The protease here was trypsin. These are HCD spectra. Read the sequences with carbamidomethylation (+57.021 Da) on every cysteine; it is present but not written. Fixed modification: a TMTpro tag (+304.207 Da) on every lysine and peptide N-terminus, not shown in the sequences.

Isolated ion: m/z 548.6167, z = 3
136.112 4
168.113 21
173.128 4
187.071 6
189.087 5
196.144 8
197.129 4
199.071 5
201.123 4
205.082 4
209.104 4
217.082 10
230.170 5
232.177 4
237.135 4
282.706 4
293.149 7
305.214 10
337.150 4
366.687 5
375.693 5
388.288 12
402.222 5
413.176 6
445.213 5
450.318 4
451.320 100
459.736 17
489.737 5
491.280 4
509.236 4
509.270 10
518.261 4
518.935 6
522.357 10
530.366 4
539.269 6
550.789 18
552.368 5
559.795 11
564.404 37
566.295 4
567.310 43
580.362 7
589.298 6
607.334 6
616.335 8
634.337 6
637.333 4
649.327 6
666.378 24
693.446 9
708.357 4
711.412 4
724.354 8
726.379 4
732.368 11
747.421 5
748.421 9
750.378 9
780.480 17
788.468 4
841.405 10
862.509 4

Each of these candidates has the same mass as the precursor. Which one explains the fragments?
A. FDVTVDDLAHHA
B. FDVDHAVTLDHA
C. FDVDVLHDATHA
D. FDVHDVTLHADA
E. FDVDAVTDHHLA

FDVHDVTLHADA, choice D. Matched b and y ion counts: 4 for A, 6 for B, 4 for C, 13 for D and 4 for E.

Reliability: 0.99
Assigned peaks:
205.082  y2+
413.176  y4+
726.379  y7+
841.405  y8+
489.737  y9++
539.269  y10++
567.310  b2+
666.378  b3+
402.222  b4++
459.736  b5++
509.270  b6++
559.795  b7++
616.335  b8++
187.071  y2-H2O+
550.789  b7-H2O++
607.334  b8-H2O++
305.214  intact tag